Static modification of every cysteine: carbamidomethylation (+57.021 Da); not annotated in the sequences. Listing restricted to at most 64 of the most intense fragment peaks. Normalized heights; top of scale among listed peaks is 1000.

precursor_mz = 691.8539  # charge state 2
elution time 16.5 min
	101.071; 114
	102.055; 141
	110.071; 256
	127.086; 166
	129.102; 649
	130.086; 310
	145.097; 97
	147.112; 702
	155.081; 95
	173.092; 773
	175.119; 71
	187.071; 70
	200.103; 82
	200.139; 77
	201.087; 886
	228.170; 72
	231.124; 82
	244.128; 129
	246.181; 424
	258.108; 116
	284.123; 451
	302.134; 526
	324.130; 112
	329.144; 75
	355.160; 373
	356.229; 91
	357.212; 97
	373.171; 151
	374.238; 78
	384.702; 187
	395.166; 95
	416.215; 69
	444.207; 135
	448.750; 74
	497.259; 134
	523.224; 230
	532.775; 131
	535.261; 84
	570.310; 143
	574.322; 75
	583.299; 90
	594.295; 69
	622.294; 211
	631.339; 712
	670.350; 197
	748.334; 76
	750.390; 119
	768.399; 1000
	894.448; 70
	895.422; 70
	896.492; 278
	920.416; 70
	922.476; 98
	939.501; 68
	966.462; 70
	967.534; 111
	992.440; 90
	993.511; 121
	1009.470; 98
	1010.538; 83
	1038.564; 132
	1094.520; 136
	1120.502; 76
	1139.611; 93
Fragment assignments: y1 (147.11); y2 (246.18); y3 (374.24); y5 (574.32); y6 (631.34); y7 (768.40); y7 2+ (384.70); y8 (896.49); y8 2+ (448.75); y9 (967.53); y10 (1038.56); y11 (1139.61); y11 2+ (570.31); b10 (1009.47); y1-H2O (129.10); y1-NH3 (130.09); y2-H2O (228.17); y3-H2O (356.23); y3-NH3 (357.21); y7-H2O (750.39); b9-H2O (920.42); b10-NH3 (992.44); b11-NH3 (1120.50); int(TA-CO) (145.10); int(TA-H2O) (155.08); int(TA) (173.09); int(GE) (187.07); int(AQ) (200.10); int(AK) (200.14); int(EA) (201.09); int(TAA) (244.13); int(GEA) (258.11); int(ETA-H2O) (284.12); int(ETA) (302.13); int(HGE) (324.13); int(EAQ) (329.14); int(ETAA) (373.17); int(HGEA) (395.17); Imm-Q (101.07); Imm-E (102.06); Imm-H (110.07)
Interpretation: [Carbamyl]-AETAAKHGEAQVK - 0.55 or AETAAK[Carbamyl]HGEAQVK - 0.45
Measured neutral mass: 1381.693 Da

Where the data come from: Organism of origin: Homo sapiens. Experimental condition: clinical group: histologically normal; time: adult; material: kidney; extract: SDS-PAGE gel protein fractionation; method: gel fractionation, LTQ Orbitrap Velos; fraction: 12. Digestion: trypsin. Fragmentation | HCD.